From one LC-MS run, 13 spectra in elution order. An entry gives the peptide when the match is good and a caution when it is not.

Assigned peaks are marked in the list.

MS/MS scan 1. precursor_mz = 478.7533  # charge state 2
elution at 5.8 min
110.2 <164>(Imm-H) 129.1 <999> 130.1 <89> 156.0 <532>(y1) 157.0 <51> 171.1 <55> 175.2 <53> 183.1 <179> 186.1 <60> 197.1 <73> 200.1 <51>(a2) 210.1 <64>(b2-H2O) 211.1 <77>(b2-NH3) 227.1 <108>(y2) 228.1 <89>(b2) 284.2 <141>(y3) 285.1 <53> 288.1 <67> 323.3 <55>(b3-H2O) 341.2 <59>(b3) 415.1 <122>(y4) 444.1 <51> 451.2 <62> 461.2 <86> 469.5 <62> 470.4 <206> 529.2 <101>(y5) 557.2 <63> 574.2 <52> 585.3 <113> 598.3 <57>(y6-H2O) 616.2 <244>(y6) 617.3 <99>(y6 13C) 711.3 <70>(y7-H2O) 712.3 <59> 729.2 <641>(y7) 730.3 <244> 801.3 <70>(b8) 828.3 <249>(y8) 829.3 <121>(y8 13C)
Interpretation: KVLSNMGAH - 99%
Explained intensity: 54%
Bond coverage: 8 of 8
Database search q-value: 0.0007
From protein: Troponin T, slow skeletal muscle (TNNT1, P13805)
Cleavage: one end was not made by the enzyme
Stretches of unproven order: none

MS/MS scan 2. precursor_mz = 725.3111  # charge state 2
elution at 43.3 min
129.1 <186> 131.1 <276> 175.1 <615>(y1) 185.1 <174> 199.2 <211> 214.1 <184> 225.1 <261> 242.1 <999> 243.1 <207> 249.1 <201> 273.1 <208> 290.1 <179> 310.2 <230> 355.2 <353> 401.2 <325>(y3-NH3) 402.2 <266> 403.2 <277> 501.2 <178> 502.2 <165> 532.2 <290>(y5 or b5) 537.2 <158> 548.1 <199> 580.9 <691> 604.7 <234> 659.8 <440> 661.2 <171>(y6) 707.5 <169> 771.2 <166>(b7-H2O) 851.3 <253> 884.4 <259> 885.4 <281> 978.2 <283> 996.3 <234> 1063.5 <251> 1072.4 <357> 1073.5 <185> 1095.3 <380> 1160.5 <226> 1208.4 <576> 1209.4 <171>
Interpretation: EEDTGQEEGGSRR - 40%

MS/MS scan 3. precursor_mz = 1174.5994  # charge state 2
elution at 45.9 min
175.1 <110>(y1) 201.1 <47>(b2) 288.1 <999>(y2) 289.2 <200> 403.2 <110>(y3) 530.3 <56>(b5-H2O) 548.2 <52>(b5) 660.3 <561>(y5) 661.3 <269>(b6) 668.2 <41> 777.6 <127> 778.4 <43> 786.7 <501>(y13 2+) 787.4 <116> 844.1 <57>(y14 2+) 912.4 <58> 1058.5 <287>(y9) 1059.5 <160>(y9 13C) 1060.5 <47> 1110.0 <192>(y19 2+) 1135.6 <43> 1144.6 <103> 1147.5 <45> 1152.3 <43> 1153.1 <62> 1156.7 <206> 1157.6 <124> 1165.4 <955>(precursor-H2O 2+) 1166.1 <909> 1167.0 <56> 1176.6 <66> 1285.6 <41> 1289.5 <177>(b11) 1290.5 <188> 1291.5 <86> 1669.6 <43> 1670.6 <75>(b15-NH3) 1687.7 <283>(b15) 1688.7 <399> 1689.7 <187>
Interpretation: EAFTVIDQNRDGIIDKEDLR at M+1 - 80%; or EAFTVIDQ(deam)NRDGIIDKEDLR - 5%
From protein: Myosin regulatory light chain 11 (MYL11, Q96A32)

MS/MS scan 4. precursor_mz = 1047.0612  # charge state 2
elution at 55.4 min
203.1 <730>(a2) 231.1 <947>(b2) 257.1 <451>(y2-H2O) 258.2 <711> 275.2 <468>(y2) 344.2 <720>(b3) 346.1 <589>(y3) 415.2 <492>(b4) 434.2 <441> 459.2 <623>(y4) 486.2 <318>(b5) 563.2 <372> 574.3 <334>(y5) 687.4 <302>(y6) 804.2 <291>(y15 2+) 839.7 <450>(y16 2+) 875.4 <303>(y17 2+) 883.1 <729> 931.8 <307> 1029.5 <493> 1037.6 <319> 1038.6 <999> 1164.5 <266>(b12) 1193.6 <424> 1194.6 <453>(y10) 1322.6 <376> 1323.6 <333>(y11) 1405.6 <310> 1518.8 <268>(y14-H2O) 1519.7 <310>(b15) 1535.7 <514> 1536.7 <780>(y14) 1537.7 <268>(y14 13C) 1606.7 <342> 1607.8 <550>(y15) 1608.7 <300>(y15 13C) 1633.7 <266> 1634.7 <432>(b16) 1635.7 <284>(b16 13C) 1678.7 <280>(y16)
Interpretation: MVLAAAGGVEHQQ(deam)LLDLAQK - 55%; or MVLAAAGGVEHQ(deam)QLLDLAQK - 20%; or MVLAAAGGVEHQQLLDLAQK at M+1 - 10%
From protein: Cytochrome b-c1 complex subunit 1, mitochondrial (UQCRC1, P31930)

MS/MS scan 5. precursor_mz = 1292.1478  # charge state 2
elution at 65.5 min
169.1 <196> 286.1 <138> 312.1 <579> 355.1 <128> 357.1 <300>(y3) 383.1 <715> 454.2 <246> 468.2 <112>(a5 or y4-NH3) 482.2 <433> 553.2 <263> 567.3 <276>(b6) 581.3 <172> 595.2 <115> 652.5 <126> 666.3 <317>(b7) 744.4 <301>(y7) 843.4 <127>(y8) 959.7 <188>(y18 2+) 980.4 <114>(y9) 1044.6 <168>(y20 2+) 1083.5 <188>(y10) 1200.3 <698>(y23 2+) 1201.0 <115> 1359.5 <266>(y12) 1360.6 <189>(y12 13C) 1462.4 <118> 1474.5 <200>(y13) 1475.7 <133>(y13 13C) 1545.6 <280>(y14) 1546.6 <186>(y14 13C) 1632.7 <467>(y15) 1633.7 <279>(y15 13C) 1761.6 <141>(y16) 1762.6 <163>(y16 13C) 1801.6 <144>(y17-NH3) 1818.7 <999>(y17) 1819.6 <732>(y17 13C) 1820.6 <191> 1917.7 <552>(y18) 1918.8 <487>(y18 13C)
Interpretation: LAPVDAVVGESADFECHVTGTQPIK - 99%
Explained intensity: 69%
Bond coverage: 15 of 24
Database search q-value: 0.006
From protein: Titin (TTN, Q8WZ42)
Stretches of unproven order: L1-A2, P3-D5, F14-E15, T19-Q22, P23-K25

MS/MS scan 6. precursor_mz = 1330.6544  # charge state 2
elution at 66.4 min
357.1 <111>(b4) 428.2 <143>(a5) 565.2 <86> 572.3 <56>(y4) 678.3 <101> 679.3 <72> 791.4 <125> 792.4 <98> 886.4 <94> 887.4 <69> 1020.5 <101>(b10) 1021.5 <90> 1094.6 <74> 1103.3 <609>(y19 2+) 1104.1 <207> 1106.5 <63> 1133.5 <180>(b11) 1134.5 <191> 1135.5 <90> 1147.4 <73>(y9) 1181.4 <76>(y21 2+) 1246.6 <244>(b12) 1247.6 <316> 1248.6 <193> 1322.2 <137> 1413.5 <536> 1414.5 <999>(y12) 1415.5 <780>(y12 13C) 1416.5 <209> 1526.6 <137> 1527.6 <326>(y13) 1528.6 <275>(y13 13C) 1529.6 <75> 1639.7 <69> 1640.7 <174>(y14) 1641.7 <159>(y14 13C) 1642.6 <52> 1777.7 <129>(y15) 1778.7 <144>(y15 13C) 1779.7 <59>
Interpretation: VAEGVPTTQHLLPGLMEGQ(deam)EYSFR - 80%

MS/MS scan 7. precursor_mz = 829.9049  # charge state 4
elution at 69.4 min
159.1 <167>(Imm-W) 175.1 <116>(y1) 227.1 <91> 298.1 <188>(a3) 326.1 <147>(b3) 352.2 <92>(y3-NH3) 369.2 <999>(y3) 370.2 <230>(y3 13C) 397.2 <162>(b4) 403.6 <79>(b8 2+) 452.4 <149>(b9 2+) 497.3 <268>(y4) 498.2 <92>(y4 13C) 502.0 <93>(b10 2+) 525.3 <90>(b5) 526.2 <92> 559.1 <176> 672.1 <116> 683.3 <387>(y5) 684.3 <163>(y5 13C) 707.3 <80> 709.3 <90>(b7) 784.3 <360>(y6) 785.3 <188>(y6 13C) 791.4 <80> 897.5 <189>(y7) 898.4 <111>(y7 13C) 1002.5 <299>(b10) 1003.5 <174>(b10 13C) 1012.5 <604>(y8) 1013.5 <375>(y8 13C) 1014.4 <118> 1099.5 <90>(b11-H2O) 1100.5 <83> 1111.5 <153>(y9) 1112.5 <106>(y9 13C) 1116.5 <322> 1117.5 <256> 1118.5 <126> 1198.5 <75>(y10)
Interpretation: DPIAKPSPPVN(deam)PEAIDTTC(cam)NSVDLTWQPPR - 35%; or DPIAKPSPPVNPEAIDTTC(cam)N(deam)SVDLTWQPPR - 30%; or DPIAKPSPPVNPEAIDTTC(cam)NSVDLTWQPPR at M+1 - 20%
From protein: Titin (TTN, Q8WZ42)

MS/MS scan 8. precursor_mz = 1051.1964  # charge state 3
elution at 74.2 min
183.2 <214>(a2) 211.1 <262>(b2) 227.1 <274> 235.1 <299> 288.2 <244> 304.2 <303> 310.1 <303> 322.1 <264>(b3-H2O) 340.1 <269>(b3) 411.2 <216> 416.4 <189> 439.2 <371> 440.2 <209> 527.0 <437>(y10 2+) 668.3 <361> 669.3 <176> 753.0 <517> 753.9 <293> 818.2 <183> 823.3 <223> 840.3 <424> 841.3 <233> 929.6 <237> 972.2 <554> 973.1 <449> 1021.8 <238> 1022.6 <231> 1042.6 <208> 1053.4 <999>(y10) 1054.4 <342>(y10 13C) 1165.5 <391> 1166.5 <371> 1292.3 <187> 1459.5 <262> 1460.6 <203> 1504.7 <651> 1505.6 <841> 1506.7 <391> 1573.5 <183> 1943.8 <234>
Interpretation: LPEPEPQPLSLPSLQNASSLDATSSSKDSR - 35%

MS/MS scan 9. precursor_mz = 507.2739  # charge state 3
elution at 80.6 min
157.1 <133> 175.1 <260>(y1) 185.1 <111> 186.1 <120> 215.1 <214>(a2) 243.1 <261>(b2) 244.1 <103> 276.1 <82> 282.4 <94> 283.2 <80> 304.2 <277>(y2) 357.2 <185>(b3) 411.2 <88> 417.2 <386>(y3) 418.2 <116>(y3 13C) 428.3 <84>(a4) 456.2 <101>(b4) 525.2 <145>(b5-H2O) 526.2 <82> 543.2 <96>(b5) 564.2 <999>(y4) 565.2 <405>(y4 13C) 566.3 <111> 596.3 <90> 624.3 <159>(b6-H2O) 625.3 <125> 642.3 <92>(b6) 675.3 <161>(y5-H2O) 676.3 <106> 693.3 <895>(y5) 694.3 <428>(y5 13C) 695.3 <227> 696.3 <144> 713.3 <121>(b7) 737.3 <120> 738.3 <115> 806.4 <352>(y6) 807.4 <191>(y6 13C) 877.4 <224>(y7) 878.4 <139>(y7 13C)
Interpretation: LENVSVALEFLER at M+1 - 85%
Explained intensity: 77%
Bond coverage: 11 of 12
From protein: Filamin-C (FLNC, Q14315)
Stretches of unproven order: L1-E2

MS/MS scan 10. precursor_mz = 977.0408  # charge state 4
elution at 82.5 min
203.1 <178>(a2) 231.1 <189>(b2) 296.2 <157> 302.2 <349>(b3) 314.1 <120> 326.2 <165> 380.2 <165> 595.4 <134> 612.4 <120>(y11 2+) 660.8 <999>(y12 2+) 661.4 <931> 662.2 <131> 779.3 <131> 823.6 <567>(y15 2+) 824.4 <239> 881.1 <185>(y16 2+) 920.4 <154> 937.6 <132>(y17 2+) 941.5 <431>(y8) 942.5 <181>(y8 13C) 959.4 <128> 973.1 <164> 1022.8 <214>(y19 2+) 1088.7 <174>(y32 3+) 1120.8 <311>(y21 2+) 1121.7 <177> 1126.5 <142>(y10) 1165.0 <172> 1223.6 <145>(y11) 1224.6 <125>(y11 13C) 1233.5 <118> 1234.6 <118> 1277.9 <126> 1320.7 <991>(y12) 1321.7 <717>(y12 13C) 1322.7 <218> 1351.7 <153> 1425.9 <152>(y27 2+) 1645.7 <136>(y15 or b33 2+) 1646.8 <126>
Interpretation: VMAIN(deam)LAGVGKPSLPSEPVVALDPIDPPGKPEVINITR - 35%; or VMAINLAGVGKPSLPSEPVVALDPIDPPGKPEVINITR at M+1 - 25%

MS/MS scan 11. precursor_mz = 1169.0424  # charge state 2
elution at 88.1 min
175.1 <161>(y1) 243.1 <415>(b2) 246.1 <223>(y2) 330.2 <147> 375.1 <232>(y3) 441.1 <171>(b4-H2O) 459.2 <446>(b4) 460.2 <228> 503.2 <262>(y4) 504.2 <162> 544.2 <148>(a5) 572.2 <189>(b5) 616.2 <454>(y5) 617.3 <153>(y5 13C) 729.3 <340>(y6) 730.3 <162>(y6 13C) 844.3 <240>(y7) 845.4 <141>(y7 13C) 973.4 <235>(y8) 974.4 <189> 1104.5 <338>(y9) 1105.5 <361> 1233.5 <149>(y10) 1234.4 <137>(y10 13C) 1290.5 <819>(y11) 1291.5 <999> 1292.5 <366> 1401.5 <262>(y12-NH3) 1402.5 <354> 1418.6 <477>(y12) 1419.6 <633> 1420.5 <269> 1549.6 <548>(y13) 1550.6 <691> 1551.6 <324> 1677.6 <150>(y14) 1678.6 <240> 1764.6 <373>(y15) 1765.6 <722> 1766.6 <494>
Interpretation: LETDISQMQGEMEDILQEAR at M+1 - 85%
Explained intensity: 54%
Bond coverage: 17 of 19
From protein: Myosin-2 (MYH2, Q9UKX2)
Stretches of unproven order: L1-E2, T3-D4

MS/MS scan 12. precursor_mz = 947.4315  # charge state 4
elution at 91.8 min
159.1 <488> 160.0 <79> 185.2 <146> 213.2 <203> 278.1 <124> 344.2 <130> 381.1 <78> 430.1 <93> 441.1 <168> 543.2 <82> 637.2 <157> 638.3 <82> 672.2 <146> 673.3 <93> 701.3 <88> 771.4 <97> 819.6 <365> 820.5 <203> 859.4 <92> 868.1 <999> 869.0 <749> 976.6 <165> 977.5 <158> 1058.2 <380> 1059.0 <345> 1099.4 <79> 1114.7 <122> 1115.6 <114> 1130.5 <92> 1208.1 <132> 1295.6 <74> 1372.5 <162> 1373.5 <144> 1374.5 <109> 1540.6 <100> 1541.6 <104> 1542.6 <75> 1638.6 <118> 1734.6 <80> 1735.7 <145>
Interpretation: unassigned

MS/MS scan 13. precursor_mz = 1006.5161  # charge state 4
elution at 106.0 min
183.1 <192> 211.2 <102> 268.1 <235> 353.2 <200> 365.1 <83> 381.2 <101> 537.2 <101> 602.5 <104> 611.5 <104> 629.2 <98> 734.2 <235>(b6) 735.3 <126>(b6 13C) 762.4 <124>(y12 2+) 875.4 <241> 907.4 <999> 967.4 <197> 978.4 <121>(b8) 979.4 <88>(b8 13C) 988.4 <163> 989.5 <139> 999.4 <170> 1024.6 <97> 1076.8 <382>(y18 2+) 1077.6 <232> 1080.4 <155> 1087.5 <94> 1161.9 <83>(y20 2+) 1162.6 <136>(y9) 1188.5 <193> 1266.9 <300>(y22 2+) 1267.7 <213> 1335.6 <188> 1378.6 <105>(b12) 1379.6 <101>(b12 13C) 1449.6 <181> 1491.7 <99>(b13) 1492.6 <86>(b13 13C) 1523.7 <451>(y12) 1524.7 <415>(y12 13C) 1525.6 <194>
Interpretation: FRGDEEPFR(cit)SVGLPIGLPLSSMIPYTHFDVQFLEK - 30%; or FR(cit)GDEEPFRSVGLPIGLPLSSMIPYTHFDVQFLEK - 5%

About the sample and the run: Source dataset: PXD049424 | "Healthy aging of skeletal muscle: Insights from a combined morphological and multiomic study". The biological source of the sample is Homo sapiens. The sample: material: skeletal muscle biopsy; clinical group: healthy (no neuromuscular disorder); extract: whole tissue protein lysate, tryptic digest. Digestion protease: trypsin. Spectra from Orbitrap Fusion Lumos, fragmentation method HCD. Expect fragment mass errors of up to 0.5 m/z.